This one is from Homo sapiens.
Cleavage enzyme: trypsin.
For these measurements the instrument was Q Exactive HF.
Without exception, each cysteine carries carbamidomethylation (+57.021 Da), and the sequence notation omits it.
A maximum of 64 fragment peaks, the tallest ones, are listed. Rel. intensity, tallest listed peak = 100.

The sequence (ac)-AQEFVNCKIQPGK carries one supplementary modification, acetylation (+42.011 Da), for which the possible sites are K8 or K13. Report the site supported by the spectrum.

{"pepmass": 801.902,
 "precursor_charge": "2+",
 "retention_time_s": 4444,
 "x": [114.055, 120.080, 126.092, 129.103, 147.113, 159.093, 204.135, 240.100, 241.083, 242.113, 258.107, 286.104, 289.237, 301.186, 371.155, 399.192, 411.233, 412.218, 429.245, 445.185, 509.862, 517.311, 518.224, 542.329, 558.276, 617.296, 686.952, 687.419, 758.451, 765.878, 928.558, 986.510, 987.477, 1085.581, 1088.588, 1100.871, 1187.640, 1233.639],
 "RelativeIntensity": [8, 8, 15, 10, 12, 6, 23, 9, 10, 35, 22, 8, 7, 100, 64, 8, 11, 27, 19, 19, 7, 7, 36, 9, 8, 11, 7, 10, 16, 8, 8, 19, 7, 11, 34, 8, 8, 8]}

y2 at 204.135, y3 at 301.186 and y4 at 429.245: consistent with K8, not with K13. The location is K8: (ac)-AQEFVNCK(ac)IQPGK.

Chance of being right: 99%
Marked peaks: y3 (301.19), b3 (371.16), b4 (518.22), b2 (242.11), y4-NH3 (412.22), y2 (204.14), int. QE (258.11), y8 (986.51), int. NCK(ac) (445.19), y4 (429.25), imm(K(ac)-NH3) (126.09), y1 (147.11), y4-H2O (411.23), y9 (1085.58), b5 (617.30), y1-H2O (129.10), int. QE-H2O (240.10), y5 (542.33), b1 (114.06), imm(F) (120.08)